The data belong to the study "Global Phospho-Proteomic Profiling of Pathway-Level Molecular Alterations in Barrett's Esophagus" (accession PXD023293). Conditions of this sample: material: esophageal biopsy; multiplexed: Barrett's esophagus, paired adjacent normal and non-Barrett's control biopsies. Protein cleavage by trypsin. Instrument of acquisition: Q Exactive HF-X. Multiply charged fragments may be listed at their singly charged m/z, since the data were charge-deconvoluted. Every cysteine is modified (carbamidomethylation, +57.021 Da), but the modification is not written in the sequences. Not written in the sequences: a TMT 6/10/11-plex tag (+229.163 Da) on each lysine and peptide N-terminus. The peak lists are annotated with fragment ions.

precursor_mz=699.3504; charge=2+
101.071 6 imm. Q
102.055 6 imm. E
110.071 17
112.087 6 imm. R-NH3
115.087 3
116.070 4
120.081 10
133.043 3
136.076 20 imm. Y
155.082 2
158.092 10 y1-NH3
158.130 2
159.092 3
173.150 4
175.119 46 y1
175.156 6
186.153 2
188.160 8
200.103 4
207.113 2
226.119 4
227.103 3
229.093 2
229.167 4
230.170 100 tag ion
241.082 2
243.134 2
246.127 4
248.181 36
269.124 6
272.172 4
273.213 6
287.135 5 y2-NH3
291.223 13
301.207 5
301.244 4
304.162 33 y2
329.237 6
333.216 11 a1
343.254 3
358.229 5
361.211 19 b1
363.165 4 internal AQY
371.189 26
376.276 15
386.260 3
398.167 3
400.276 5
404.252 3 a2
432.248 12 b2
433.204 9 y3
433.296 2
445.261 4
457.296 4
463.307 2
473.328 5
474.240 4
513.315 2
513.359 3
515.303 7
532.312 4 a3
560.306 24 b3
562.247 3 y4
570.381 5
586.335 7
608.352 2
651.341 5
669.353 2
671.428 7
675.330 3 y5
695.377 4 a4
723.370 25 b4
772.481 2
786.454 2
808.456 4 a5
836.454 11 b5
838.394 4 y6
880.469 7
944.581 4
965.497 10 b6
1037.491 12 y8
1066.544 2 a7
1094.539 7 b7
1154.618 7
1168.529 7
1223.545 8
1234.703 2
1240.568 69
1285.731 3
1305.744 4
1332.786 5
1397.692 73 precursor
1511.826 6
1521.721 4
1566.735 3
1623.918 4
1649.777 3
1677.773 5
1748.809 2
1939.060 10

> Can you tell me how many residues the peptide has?
9 residues long.

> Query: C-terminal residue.
It is arginine (R).

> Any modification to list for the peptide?
No modifications to list.

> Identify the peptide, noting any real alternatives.
MAQYLEEER (99%)